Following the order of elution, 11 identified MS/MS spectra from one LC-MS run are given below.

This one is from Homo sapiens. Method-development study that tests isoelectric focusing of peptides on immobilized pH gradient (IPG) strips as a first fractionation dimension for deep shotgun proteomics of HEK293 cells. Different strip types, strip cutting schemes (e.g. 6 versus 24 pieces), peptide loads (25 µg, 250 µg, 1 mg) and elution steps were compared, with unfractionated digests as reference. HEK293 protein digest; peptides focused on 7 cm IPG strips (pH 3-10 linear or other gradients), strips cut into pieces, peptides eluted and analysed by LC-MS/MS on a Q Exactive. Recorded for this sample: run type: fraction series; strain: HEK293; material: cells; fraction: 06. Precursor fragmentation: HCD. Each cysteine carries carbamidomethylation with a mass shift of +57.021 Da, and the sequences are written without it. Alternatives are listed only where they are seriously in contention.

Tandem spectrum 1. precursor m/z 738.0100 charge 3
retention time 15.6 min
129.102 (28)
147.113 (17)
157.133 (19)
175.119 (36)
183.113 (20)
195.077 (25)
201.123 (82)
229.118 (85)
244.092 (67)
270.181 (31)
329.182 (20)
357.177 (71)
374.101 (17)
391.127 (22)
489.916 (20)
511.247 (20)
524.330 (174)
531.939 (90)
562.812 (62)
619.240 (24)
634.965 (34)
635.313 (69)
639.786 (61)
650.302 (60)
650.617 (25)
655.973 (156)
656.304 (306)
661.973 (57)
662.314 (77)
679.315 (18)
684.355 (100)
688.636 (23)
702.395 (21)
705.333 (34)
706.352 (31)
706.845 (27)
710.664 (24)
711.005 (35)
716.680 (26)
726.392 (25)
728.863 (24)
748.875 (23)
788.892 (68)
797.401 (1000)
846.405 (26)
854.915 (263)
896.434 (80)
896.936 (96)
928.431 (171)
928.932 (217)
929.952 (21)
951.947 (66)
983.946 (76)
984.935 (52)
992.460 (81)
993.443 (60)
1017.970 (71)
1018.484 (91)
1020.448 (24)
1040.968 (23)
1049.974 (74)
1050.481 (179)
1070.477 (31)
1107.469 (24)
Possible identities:
1. LDQM[+15.9949]DPEQDREISDHVLR, fairly high
Calculated monoisotopic mass: 2211.0226 Da
Peaks accounted for: [(175.12, "y1"), (201.12, "a2"), (229.12, "b2"), (244.09, "DQ internal"), (329.18, "a3"), (357.18, "b3"), (391.13, "DQM[+15.9949] internal"), (524.33, "y4"), (562.81, "y9++"), (619.24, "b5"), (661.97, "y16+++"), (662.31, "y16+++ M+1"), (684.36, "y11++"), (716.68, "precursor-CH4SO+++"), (726.39, "y6"), (748.88, "y12++"), (788.89, "y13-NH3++"), (797.40, "y13++"), (846.41, "y14-NH3++"), (854.92, "y14++"), (896.43, "y15-CH4SO++"), (896.94, "y15-CH4SO++ M+1"), (928.43, "y15++"), (928.93, "y15++ M+1"), (983.95, "y16-NH3++"), (992.46, "y16++"), (1017.97, "y17-CH4SO++"), (1040.97, "y17-H2O++"), (1049.97, "y17++"), (1050.48, "y17++ M+1")]

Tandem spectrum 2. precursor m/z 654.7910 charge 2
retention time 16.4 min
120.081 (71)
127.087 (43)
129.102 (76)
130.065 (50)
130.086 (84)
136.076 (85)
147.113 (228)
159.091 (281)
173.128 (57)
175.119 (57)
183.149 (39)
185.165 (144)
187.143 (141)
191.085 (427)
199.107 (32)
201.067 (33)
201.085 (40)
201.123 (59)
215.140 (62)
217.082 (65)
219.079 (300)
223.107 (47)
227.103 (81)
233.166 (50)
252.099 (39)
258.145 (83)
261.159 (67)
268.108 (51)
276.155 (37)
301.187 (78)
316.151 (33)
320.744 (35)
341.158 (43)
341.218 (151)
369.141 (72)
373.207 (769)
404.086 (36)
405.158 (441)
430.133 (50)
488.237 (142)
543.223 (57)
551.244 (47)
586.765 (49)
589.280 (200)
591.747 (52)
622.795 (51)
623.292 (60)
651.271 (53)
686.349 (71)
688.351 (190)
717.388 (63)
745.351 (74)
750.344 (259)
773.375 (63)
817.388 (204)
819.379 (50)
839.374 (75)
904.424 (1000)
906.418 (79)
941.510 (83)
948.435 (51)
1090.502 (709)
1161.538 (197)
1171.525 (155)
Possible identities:
1. M[+15.9949]AWSEVTDPEK, high
Calculated monoisotopic mass: 1307.5704 Da
Peaks accounted for: [(129.10, "y1-H2O"), (130.09, "y1-NH3"), (147.11, "y1"), (159.09, "immonium W"), (173.13, "VT-CO internal"), (191.09, "a2"), (199.11, "PE-CO internal"), (201.07, "b2-H2O"), (201.12, "VT internal"), (217.08, "SE internal"), (219.08, "b2"), (227.10, "PE internal"), (258.15, "y2-H2O"), (276.16, "y2"), (316.15, "SEV internal"), (341.16, "b3-CH4SO"), (373.21, "y3"), (405.16, "b3"), (488.24, "y4"), (589.28, "y5"), (622.80, "precursor-CH4SO++"), (623.29, "precursor-CH4SO++ M+1"), (688.35, "y6"), (817.39, "y7"), (904.42, "y8"), (1090.50, "y9"), (1161.54, "y10")]

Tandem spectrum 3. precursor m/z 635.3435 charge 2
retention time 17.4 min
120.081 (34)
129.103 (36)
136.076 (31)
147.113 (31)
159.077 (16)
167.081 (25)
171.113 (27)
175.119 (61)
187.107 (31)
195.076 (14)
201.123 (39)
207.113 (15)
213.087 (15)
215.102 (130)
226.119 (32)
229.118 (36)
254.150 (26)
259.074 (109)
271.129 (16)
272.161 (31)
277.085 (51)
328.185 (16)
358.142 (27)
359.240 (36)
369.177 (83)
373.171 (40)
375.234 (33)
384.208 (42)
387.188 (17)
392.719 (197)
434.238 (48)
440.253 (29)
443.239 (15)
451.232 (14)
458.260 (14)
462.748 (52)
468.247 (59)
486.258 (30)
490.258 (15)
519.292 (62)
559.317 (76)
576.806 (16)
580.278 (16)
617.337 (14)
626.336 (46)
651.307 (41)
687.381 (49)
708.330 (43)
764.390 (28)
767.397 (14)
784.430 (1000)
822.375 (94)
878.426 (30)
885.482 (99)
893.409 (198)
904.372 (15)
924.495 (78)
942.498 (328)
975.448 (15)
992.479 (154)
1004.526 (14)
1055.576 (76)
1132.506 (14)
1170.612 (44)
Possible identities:
1. VDLGTPQAEIAR, high
Calculated monoisotopic mass: 1268.6725 Da
Peaks accounted for: [(159.08, "GT internal"), (171.11, "LG internal"), (175.12, "y1"), (187.11, "a2"), (201.12, "DL-CO internal"), (215.10, "b2"), (226.12, "PQ internal"), (229.12, "DL internal"), (254.15, "LGT-H2O internal"), (272.16, "LGT internal"), (328.19, "b3"), (359.24, "y3"), (384.21, "y7-NH3++"), (387.19, "DLGT internal"), (392.72, "y7++"), (434.24, "y8-H2O++"), (443.24, "y8++"), (458.26, "a5"), (462.75, "y9-H2O++"), (468.25, "b5-H2O"), (486.26, "b5"), (519.29, "y10-H2O++"), (559.32, "y5"), (576.81, "y11-H2O++"), (626.34, "precursor-H2O++"), (687.38, "y6"), (764.39, "b8-H2O"), (767.40, "y7-NH3"), (784.43, "y7"), (885.48, "y8"), (924.50, "y9-H2O"), (942.50, "y9"), (1055.58, "y10"), (1170.61, "y11")]

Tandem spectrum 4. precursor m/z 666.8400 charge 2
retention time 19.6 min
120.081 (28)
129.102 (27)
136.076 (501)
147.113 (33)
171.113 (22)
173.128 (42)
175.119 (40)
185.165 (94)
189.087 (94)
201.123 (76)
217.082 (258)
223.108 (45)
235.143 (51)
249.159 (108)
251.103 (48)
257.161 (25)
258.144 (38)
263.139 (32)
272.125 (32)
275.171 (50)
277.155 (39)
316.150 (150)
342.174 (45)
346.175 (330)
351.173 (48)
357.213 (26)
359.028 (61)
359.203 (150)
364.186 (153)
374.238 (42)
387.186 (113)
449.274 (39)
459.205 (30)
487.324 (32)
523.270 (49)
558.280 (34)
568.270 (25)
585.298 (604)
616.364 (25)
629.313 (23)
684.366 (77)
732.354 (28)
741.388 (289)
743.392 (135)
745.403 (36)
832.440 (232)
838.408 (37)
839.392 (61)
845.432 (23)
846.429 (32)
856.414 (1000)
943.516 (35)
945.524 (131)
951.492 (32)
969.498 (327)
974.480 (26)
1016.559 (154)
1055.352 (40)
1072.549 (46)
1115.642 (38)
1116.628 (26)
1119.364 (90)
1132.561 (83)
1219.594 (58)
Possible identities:
1. LSYLN[+0.9840]GVPEPSR, fairly high
Calculated monoisotopic mass: 1331.6721 Da
Peaks accounted for: [(136.08, "immonium Y"), (173.13, "a2"), (175.12, "y1"), (201.12, "b2"), (223.11, "SY-CO internal"), (249.16, "YL-CO internal"), (251.10, "SY internal"), (272.13, "N[+0.9840]GV internal"), (277.16, "YL internal"), (342.17, "y3-NH3"), (346.18, "b3-H2O"), (359.20, "y3"), (364.19, "b3"), (568.27, "y5-NH3"), (585.30, "y5"), (684.37, "y6"), (741.39, "y7"), (838.41, "y8-H2O"), (839.39, "y8-NH3"), (845.43, "b8"), (856.41, "y8"), (951.49, "y9-H2O"), (969.50, "y9"), (974.48, "b9"), (1132.56, "y10"), (1219.59, "y11")]
Probably co-isolated: SEVAISEELVQK (2+), giving y1 147.11, b2 217.08, y2 275.17, b3 316.15, y3 374.24, b4 387.19, y4 487.32, y5 616.36, y6 745.40, y7 832.44, y8 945.52, y9 1016.56

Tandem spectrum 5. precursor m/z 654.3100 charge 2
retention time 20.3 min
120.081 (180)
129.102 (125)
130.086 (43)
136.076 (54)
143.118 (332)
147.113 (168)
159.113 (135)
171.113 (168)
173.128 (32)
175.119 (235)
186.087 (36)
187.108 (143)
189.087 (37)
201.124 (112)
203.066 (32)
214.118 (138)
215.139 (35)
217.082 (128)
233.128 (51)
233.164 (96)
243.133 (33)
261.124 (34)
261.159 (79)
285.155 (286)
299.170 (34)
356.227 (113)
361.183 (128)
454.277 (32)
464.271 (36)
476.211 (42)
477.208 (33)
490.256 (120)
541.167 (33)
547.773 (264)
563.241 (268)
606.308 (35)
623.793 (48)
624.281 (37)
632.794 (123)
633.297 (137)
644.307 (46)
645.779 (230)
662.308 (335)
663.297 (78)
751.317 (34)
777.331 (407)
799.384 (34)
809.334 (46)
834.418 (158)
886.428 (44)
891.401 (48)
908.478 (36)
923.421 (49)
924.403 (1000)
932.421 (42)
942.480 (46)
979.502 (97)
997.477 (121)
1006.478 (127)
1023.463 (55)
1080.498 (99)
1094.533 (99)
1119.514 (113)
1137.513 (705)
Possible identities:
1. AVGGVFDVSN[+0.9840]ADR, fairly high
Calculated monoisotopic mass: 1306.6153 Da
Peaks accounted for: [(120.08, "immonium F"), (143.12, "a2"), (159.11, "VS-CO internal"), (171.11, "b2"), (175.12, "y1"), (187.11, "VS internal"), (203.07, "SN[+0.9840] internal"), (214.12, "VGG internal"), (285.16, "b4"), (361.18, "y3"), (476.21, "y4"), (563.24, "y5"), (644.31, "y6-H2O"), (662.31, "y6"), (777.33, "y7"), (924.40, "y8"), (1023.46, "y9"), (1080.50, "y10"), (1119.51, "y11-H2O"), (1137.51, "y11")]

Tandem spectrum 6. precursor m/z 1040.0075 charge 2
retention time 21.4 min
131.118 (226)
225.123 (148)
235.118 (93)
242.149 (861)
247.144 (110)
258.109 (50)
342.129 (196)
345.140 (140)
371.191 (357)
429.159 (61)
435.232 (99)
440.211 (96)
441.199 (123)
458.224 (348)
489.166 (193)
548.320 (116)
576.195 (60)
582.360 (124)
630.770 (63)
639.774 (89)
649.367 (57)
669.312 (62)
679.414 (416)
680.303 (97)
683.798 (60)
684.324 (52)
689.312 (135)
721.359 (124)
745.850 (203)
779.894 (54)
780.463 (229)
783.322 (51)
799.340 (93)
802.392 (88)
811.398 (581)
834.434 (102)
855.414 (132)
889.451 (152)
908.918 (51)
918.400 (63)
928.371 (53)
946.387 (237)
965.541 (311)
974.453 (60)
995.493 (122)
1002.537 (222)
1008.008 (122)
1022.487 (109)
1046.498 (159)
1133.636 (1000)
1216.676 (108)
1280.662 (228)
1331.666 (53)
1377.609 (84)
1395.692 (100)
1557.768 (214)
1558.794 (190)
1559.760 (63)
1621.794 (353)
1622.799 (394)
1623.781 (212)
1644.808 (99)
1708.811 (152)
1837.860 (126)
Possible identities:
1. LQESPEDM[+15.9949]PAGQTPHTVIL, high
Calculated monoisotopic mass: 2077.9990 Da
Peaks accounted for: [(225.12, "b2-NH3"), (235.12, "PH internal"), (242.15, "b2"), (258.11, "QE internal"), (342.13, "PED internal"), (345.14, "QES internal"), (371.19, "b3"), (429.16, "SPED internal"), (435.23, "PHTV internal"), (440.21, "b4-H2O"), (441.20, "b4-NH3"), (458.22, "b4"), (489.17, "PEDM[+15.9949] internal"), (548.32, "PHTVI internal"), (582.36, "y5"), (679.41, "y6"), (684.32, "b6"), (780.46, "y7"), (799.34, "b7"), (802.39, "y15-H2O++"), (811.40, "y15++"), (908.92, "b17-H2O++"), (928.37, "b8-H2O"), (946.39, "b8"), (965.54, "y9"), (974.45, "b18++"), (1008.01, "precursor-CH4SO++"), (1133.64, "y11"), (1280.66, "y12"), (1395.69, "y13"), (1621.79, "y15"), (1622.80, "y15 M+1"), (1708.81, "y16"), (1837.86, "y17")]

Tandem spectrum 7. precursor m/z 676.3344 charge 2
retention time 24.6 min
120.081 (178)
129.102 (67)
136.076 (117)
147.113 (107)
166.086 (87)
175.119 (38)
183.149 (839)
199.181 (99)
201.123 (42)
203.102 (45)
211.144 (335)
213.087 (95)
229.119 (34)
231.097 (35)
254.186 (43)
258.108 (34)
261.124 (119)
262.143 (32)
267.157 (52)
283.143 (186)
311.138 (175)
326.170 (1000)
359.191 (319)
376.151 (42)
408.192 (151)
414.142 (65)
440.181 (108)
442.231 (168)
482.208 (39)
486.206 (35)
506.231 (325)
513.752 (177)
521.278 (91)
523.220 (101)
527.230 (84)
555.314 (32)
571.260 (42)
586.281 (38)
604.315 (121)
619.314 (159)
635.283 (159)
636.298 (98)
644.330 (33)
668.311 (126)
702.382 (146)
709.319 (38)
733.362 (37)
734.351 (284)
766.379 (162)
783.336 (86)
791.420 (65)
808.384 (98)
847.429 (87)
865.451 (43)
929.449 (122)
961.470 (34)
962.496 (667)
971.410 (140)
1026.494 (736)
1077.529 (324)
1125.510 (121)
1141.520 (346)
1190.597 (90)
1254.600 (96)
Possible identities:
1. PLDPYFIM[+15.9949]PDK, high
Calculated monoisotopic mass: 1350.6530 Da
Peaks accounted for: [(120.08, "immonium F"), (129.10, "y1-H2O"), (136.08, "immonium Y"), (147.11, "y1"), (183.15, "a2"), (201.12, "LD-CO internal"), (211.14, "b2"), (213.09, "DP internal"), (229.12, "LD internal"), (261.12, "PY internal"), (262.14, "y2"), (283.14, "YF-CO internal"), (311.14, "YF internal"), (326.17, "b3"), (359.19, "y3"), (376.15, "DPY internal"), (408.19, "PYF internal"), (442.23, "y4-CH4SO"), (506.23, "y4"), (513.75, "y8++"), (521.28, "PYFI internal"), (523.22, "DPYF internal"), (555.31, "y5-CH4SO"), (571.26, "y9++"), (586.28, "b5"), (619.31, "y5"), (644.33, "precursor-CH4SO++"), (668.31, "PYFIM[+15.9949] internal"), (702.38, "y6-CH4SO"), (733.36, "b6"), (766.38, "y6"), (929.45, "y7"), (962.50, "y8-CH4SO"), (1026.49, "y8"), (1077.53, "y9-CH4SO"), (1141.52, "y9"), (1254.60, "y10")]

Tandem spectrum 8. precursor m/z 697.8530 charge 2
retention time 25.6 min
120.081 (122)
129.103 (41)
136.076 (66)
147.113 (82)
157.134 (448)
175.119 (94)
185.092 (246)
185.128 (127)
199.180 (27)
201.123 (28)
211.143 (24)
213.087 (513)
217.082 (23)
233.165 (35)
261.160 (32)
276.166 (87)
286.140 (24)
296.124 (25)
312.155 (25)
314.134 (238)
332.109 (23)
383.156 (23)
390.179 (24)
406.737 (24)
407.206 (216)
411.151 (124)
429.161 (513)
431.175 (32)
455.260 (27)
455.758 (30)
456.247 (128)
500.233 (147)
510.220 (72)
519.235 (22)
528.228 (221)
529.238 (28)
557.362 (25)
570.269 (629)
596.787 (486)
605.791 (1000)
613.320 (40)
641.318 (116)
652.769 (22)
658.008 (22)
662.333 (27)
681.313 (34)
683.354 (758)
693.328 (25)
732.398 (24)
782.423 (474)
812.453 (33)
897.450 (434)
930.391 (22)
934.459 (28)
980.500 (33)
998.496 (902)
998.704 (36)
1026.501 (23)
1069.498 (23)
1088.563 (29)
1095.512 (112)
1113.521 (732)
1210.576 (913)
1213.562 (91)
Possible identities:
1. ALPDTDVLYMTR, high
Calculated monoisotopic mass: 1393.6912 Da
Peaks accounted for: [(136.08, "immonium Y"), (157.13, "a2"), (175.12, "y1"), (185.09, "PD-CO internal"), (185.13, "b2"), (211.14, "LP internal"), (213.09, "PD internal"), (217.08, "DT internal"), (276.17, "y2"), (296.12, "PDT-H2O internal"), (314.13, "PDT internal"), (332.11, "DTD internal"), (390.18, "y3-NH3"), (407.21, "y3"), (429.16, "PDTD internal"), (431.18, "DTDV internal"), (528.23, "PDTDV internal"), (570.27, "y4"), (596.79, "y10-H2O++"), (605.79, "y10++"), (641.32, "PDTDVL internal"), (662.33, "y11++"), (683.35, "y5"), (782.42, "y6"), (897.45, "y7"), (998.50, "y8"), (1095.51, "y9-H2O"), (1113.52, "y9"), (1210.58, "y10")]

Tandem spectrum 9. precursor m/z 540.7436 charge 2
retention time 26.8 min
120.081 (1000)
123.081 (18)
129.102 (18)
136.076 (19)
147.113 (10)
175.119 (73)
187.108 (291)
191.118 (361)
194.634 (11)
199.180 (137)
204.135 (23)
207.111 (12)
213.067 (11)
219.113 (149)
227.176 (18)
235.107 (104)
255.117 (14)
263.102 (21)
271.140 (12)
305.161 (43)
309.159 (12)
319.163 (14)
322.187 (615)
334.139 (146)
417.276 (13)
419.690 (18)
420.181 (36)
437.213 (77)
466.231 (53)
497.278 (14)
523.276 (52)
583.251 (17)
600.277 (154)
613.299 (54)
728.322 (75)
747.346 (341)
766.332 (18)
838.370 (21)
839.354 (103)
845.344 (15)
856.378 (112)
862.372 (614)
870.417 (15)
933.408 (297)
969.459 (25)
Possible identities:
1. FADFYDFR, high
Calculated monoisotopic mass: 1079.4712 Da
Peaks accounted for: [(120.08, "immonium F"), (136.08, "immonium Y"), (175.12, "y1"), (191.12, "a2"), (219.11, "b2"), (235.11, "DF-CO internal"), (263.10, "DF internal"), (305.16, "y2-NH3"), (322.19, "y2"), (334.14, "b3"), (437.21, "y3"), (583.25, "y4-NH3"), (600.28, "y4"), (747.35, "y5"), (845.34, "y6-NH3"), (862.37, "y6"), (933.41, "y7")]

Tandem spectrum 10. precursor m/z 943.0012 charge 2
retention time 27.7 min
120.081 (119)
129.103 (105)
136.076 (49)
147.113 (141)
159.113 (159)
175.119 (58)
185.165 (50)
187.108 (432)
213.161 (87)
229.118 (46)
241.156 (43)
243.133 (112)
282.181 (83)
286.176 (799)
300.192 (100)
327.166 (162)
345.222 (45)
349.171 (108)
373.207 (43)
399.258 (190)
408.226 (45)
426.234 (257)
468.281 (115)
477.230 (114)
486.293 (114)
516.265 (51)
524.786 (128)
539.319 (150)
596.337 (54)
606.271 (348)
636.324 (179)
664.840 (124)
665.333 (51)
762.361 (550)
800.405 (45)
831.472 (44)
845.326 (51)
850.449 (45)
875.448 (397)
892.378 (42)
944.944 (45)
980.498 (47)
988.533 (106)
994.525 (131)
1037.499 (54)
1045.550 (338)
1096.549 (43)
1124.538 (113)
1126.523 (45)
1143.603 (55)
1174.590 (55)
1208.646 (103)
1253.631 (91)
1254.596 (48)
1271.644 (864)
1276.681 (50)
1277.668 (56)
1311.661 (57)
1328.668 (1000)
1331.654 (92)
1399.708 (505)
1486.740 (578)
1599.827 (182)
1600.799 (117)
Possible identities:
1. SVVLSAGPEGLLGVEQSDK, high
Calculated monoisotopic mass: 1883.9840 Da
Peaks accounted for: [(129.10, "y1-H2O"), (147.11, "y1"), (159.11, "a2"), (185.17, "VL-CO internal"), (187.11, "b2"), (213.16, "VL internal"), (229.12, "VE internal"), (282.18, "VLS-H2O internal"), (286.18, "b3"), (300.19, "VLS internal"), (349.17, "y3"), (399.26, "b4"), (468.28, "b5-H2O"), (477.23, "y4"), (486.29, "b5"), (539.32, "b6-H2O"), (596.34, "b7-H2O"), (606.27, "y5"), (636.32, "y12++"), (664.84, "y13++"), (762.36, "y7"), (800.41, "y16++"), (875.45, "y8"), (988.53, "y9"), (1045.55, "y10"), (1174.59, "y11"), (1253.63, "y12-H2O"), (1271.64, "y12"), (1311.66, "y13-NH3"), (1328.67, "y13"), (1399.71, "y14"), (1486.74, "y15"), (1599.83, "y16")]

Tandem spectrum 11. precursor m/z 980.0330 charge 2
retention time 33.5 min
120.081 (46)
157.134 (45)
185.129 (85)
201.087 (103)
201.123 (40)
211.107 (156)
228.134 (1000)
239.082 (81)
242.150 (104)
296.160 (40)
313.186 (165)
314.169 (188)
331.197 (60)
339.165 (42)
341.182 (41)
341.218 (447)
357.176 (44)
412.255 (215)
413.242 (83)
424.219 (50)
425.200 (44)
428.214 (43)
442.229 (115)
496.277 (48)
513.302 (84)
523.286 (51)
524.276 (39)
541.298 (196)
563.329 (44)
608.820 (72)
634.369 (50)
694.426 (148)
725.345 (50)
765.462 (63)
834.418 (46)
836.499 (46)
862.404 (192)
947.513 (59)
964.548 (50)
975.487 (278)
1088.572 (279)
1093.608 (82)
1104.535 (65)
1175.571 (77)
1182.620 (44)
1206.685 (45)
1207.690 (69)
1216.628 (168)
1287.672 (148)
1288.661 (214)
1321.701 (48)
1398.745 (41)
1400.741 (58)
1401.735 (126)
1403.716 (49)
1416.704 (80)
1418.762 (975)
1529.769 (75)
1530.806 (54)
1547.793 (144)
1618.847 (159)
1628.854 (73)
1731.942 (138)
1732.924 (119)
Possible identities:
1. VQLAEPDLEQAAHLIQAL, high
Calculated monoisotopic mass: 1958.0473 Da
Peaks accounted for: [(185.13, "y2-H2O"), (201.09, "AE internal"), (211.11, "b2-NH3"), (228.13, "b2"), (242.15, "QL internal"), (313.19, "y3-H2O"), (314.17, "y3-NH3"), (331.20, "y3"), (341.22, "b3"), (412.26, "b4"), (442.23, "QLAE internal"), (513.30, "a5"), (523.29, "b5-H2O"), (524.28, "b5-NH3"), (541.30, "b5"), (694.43, "y6"), (765.46, "y7"), (836.50, "y8"), (964.55, "y9"), (1093.61, "y10"), (1206.69, "y11"), (1321.70, "y12"), (1400.74, "y13-H2O"), (1401.74, "y13-NH3"), (1418.76, "y13"), (1547.79, "y14"), (1618.85, "y15"), (1628.85, "b15"), (1731.94, "y16")]